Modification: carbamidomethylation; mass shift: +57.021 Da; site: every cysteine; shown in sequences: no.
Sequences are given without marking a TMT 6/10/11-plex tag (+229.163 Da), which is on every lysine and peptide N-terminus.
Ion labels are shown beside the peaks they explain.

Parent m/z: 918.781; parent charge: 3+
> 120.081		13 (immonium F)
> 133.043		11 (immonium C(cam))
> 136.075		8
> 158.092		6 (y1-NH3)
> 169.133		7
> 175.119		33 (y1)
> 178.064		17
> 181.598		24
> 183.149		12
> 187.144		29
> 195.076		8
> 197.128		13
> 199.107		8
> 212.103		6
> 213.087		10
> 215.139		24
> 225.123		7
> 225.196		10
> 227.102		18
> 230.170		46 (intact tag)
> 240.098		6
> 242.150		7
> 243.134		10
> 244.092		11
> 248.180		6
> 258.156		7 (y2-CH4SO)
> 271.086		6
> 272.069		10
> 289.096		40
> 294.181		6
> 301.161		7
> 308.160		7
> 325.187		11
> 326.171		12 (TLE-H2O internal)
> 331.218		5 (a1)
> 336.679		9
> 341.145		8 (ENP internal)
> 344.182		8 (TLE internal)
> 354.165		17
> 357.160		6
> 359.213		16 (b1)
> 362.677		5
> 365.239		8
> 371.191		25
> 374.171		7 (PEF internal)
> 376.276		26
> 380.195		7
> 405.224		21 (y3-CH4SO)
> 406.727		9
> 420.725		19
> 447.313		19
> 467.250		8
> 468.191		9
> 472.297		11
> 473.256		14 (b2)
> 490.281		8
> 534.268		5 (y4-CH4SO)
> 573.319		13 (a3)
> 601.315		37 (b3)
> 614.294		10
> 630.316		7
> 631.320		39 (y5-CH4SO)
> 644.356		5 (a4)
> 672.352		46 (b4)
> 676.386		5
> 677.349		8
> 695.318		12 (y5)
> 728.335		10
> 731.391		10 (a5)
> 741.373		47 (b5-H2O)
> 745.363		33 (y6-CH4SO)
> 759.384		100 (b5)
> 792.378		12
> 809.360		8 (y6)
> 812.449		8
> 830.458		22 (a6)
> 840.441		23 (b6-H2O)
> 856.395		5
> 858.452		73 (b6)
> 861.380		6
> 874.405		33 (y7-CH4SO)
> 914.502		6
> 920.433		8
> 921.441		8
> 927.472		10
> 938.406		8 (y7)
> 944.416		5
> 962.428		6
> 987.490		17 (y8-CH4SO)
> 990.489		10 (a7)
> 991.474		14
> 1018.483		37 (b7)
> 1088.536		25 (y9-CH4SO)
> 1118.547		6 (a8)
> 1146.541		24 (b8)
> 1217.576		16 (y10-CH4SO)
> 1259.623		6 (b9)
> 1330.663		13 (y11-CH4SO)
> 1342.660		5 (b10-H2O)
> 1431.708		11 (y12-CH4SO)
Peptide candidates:
#1 ENQASVCQLTLETLENPEFM(+15.99)R [very strong, 99%]
Mods: oxidation on M20 | Molecular formula: C113[13C]4H189N30[15N]O41S2 | Monoisotopic mass: 2753.3203 Da | Intensity explained: 58% | Bonds covered: 13 of 20 | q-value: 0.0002 | Measured neutral mass: 2753.321 Da | Residues the ladder does not order: T10-L14, P17-M20

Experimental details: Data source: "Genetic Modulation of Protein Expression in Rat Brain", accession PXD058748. The biological material was derived from Rattus norvegicus. Conditions of this sample: material: whole brain. Proteins were subjected to digestion with trypsin. Fragmentation: HCD; instrument: Orbitrap Fusion.